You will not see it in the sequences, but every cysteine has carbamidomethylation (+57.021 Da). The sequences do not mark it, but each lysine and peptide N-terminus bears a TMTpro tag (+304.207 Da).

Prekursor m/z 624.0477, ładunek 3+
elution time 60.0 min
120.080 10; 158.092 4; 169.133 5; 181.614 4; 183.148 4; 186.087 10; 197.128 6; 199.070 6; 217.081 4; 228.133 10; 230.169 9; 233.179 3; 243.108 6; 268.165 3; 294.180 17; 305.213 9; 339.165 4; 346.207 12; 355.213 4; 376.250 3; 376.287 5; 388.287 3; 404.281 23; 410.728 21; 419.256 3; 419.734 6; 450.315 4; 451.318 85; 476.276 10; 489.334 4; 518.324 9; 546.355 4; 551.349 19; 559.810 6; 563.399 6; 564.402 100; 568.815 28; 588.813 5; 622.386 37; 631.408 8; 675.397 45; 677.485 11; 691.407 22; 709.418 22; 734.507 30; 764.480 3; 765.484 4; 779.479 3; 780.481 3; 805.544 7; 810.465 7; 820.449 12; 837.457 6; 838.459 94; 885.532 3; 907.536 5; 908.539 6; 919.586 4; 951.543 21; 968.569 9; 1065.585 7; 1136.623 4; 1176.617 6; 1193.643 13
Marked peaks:
y1 +K	451.318
y2 +I	564.402
y3 +I	677.485
y4 +G	734.507
y5 +A	805.544
y6 +N	919.586
b1 +V	404.281
b2 +F	551.349
b3 +A	622.386
b4 +S	709.418
b5 +E	838.459
b6 +L	951.543
b7 +N	1065.585
b8 +A	1136.623
b9 +G	1193.643
b4-H2O	691.407
b5-H2O	820.449
b9-NH3	1176.617
a1	376.287
a5	810.465
internal-NA-CO	158.092
internal-NA	186.087
internal-SE-H2O	199.070
internal-SE	217.081
internal-LN	228.133
internal-NAG	243.108
immonium F	120.080
tag ion	305.213
Rank 1: VFASELNAGIIK (prob. 99%)
Formula: C74[13C]14H146N16[15N]4O23
Monoisotopic mass: 1869.1221 Da
Neutral mass: 1869.121 Da
Residues whose order the peaks leave open: none

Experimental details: Source organism: Homo sapiens. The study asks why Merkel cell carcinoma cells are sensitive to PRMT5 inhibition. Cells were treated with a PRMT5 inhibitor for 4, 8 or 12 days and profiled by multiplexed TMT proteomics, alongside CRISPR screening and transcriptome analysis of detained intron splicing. Sample details: material: Merkel cell carcinoma cells. Peptides were produced with trypsin as the protease. Mass spectrometer: Orbitrap Eclipse. Fragmentation method: HCD.